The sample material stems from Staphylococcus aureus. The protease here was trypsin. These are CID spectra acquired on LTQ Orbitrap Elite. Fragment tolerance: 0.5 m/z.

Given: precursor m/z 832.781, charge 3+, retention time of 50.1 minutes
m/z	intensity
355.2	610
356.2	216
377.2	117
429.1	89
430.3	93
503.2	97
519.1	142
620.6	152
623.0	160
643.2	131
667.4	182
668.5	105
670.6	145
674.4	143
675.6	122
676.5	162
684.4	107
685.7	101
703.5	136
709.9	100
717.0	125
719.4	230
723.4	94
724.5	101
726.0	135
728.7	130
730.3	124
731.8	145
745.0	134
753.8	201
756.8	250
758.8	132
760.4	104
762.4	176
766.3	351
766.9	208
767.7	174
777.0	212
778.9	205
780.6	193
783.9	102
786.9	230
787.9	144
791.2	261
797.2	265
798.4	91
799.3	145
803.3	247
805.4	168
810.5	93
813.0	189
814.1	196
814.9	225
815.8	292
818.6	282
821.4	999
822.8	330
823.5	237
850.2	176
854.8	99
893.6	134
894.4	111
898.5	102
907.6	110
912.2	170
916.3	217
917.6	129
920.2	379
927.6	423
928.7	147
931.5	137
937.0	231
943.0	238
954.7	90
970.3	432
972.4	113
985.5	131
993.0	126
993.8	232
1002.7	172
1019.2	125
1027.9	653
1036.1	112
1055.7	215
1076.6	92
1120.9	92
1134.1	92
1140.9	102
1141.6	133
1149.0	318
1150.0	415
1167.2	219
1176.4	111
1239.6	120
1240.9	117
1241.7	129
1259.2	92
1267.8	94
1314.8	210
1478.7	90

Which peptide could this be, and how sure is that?
QAGWDTVSKAIVGGAKFIGNSYVK, probability 0.99

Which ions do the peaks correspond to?
667.4 -> y6; 780.6 -> y7; 927.6 -> y8; 1055.7 -> y9; 670.6 -> y13^2; 970.3 -> y19^2; 1027.9 -> y20^2; 1120.9 -> y21^2; 1149.0 -> y22^2; 762.4 -> y15^2 or y7-H2O; 668.5 -> y6 isotope; 928.7 -> y8 isotope

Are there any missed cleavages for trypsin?
2 (after K9 and K16).

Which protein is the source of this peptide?
Bifunctional autolysin (atl, P0C5Z8), residues 1177 to 1200; the same sequence is also encoded elsewhere (other genes: 16).